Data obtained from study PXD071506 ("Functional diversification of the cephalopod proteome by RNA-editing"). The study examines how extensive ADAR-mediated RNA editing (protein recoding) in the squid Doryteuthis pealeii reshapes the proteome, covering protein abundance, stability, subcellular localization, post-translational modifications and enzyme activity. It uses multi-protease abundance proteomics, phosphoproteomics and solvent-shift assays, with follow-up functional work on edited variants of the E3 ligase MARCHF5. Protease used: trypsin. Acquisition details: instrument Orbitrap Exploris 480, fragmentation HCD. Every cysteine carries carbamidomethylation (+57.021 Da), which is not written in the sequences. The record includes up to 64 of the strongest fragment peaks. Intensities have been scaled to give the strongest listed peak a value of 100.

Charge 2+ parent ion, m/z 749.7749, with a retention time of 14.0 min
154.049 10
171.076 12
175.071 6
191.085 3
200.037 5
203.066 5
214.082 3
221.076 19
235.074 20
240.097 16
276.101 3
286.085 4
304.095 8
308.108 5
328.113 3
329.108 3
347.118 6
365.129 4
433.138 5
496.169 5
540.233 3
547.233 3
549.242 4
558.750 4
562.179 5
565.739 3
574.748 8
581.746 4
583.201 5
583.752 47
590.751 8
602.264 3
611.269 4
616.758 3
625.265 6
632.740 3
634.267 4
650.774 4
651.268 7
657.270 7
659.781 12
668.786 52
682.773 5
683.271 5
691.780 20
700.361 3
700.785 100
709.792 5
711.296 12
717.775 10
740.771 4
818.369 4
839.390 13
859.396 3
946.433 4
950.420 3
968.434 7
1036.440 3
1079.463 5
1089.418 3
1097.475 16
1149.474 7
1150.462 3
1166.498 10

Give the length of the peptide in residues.
A total of 13 residues.

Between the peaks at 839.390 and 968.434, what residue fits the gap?
The interval measures 129.044 and matches glutamate (E), residue mass 129.043.

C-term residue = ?
The residue is aspartate (D).

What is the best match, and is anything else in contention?
1) SM[Oxidation]S[Phospho]EEKKSMGSSD - 0.99

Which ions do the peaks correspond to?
{"171.076": "b2-CH4SO", "175.071": "internal SS", "203.066": "y2-H2O", "221.076": "y2", "235.074": "b2", "276.101": "internal SMG", "304.095": "b3-H3PO4", "308.108": "y3", "347.118": "y4-H2O", "365.129": "y4", "433.138": "b4-H3PO4", "496.169": "y5", "540.233": "y10-H2O^2", "547.233": "b10-H3PO4^2", "549.242": "y10^2", "562.179": "b5-H3PO4", "583.201": "y6", "583.752": "y11-H3PO4^2", "590.751": "b11-H3PO4^2", "632.740": "y11^2", "634.267": "b12-H3PO4^2", "657.270": "y12-H3PO4^2", "700.785": "parent-H3PO4^2", "711.296": "y7", "717.775": "parent-CH4SO^2", "740.771": "parent-H2O^2", "818.369": "b7-H3PO4", "839.390": "y8", "950.420": "y9-H2O", "968.434": "y9", "1036.440": "b9-H3PO4", "1079.463": "y10-H2O", "1097.475": "y10", "1166.498": "y11-H3PO4"}

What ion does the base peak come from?
Identity of m/z 700.785: parent-H3PO4^2 - the whole peptide after loss of phosphoric acid.

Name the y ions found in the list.
y2, y3, y4, y5, y6, y7, y8, y9, y10 and y11.